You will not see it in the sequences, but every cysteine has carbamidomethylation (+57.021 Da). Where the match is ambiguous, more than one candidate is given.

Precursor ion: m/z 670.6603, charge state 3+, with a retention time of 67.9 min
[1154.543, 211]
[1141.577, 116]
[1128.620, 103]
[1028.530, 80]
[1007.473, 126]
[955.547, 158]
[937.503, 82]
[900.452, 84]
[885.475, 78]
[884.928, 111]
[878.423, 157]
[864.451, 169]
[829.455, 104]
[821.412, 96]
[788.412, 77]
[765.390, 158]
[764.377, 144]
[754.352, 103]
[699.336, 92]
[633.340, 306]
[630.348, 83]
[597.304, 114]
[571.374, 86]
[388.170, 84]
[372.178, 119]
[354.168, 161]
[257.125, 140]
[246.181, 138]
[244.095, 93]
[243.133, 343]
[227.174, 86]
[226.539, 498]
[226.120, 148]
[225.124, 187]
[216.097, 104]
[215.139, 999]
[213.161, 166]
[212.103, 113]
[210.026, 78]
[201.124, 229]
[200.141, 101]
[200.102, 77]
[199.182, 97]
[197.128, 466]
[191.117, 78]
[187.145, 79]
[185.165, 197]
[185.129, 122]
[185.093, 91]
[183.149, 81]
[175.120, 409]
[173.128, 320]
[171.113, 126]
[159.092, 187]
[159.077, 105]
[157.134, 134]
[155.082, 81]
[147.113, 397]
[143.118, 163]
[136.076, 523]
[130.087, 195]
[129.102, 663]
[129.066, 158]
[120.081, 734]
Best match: EIELENKFENMGAQMVK [99%]
Precursor error: -0.4 ppm; Matched intensity: 42%; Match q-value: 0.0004
Matched peaks:
[1154.543, 211] y10+
[1141.577, 116] none
[1128.620, 103] none
[1028.530, 80] none
[1007.473, 126] y9+
[955.547, 158] none
[937.503, 82] none
[900.452, 84] none
[885.475, 78] none
[884.928, 111] none
[878.423, 157] y8+
[864.451, 169] none
[829.455, 104] none
[821.412, 96] none
[788.412, 77] none
[765.390, 158] none
[764.377, 144] y7+
[754.352, 103] y13-H2O++
[699.336, 92] none
[633.340, 306] y6+
[630.348, 83] none
[597.304, 114] none
[571.374, 86] none
[388.170, 84] none
[372.178, 119] b3+
[354.168, 161] b3-H2O+
[257.125, 140] internal GAQ
[246.181, 138] y2+
[244.095, 93] none
[243.133, 343] b2+
[227.174, 86] none
[226.539, 498] none
[226.120, 148] none
[225.124, 187] b2-H2O+
[216.097, 104] none
[215.139, 999] a2+
[213.161, 166] none
[212.103, 113] none
[210.026, 78] none
[201.124, 229] none
[200.141, 101] none
[200.102, 77] none
[199.182, 97] none
[197.128, 466] none
[191.117, 78] none
[187.145, 79] none
[185.165, 197] none
[185.129, 122] none
[185.093, 91] none
[183.149, 81] none
[175.120, 409] none
[173.128, 320] none
[171.113, 126] none
[159.092, 187] none
[159.077, 105] none
[157.134, 134] none
[155.082, 81] none
[147.113, 397] y1+
[143.118, 163] none
[136.076, 523] none
[130.087, 195] y1-NH3+
[129.102, 663] y1-H2O+
[129.066, 158] none
[120.081, 734] imm. F

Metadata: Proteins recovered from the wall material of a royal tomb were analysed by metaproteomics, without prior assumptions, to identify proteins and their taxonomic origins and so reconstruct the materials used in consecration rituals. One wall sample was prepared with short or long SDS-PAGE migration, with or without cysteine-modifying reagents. The sample: material: tomb wall material. Proteolysis: trypsin. The spectra were recorded on Orbitrap Exploris 480.